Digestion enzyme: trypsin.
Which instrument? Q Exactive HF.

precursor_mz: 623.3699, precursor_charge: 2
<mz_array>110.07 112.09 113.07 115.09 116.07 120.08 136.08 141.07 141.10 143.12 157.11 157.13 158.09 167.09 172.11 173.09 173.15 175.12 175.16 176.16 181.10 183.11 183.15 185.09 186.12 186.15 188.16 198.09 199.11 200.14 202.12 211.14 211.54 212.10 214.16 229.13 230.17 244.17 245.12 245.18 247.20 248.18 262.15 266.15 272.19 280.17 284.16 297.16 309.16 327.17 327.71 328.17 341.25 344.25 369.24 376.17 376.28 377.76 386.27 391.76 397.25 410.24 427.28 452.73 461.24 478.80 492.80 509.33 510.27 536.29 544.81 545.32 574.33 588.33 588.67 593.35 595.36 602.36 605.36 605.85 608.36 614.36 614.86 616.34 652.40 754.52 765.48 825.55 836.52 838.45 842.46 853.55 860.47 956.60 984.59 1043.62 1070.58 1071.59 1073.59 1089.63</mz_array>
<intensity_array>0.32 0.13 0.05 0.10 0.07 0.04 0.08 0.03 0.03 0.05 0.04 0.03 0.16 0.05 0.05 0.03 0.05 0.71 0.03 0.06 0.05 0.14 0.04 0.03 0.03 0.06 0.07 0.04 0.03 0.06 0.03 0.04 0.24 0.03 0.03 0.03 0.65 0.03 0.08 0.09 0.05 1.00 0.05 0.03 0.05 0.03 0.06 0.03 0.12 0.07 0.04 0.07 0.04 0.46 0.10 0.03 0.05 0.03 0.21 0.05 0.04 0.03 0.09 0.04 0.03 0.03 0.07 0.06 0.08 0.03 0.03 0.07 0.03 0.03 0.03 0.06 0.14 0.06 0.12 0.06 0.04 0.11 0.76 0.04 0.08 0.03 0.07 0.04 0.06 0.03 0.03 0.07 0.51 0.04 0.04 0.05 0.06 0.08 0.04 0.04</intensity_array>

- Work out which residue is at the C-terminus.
  The residue is arginine (R).

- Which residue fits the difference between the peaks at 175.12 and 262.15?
  The match is serine (S): gap 87.03, residue mass 87.03.

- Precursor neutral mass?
  The value is 1244.725 Da, the product of (m/z − 1.00728) and 2.

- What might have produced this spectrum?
  (tmt)-RPSVLAMSR - 99%

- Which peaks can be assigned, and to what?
  m/z 112.09: Imm-R-NH3
m/z 157.11: y1-H2O
m/z 158.09: y1-NH3
m/z 175.12: y1
m/z 230.17: whole tag
m/z 245.12: y2-NH3
m/z 262.15: y2
m/z 266.15: PSV-H2O internal
m/z 284.16: PSV internal
m/z 376.17: y3-NH3
m/z 386.27: b1
m/z 391.76: b5++
m/z 397.25: PSVL internal
m/z 427.28: b6++
m/z 492.80: b7++
m/z 614.36: parent-H2O++
m/z 614.86: parent-NH3++
m/z 652.40: b4-NH3
m/z 765.48: b5-NH3
m/z 825.55: a6
m/z 836.52: b6-NH3
m/z 842.46: y8-H2O
m/z 853.55: b6
m/z 860.47: y8
m/z 956.60: a7
m/z 984.59: b7

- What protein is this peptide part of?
  Transketolase (Synpcc7942_0538, Q31QU9), residues 518 to 526.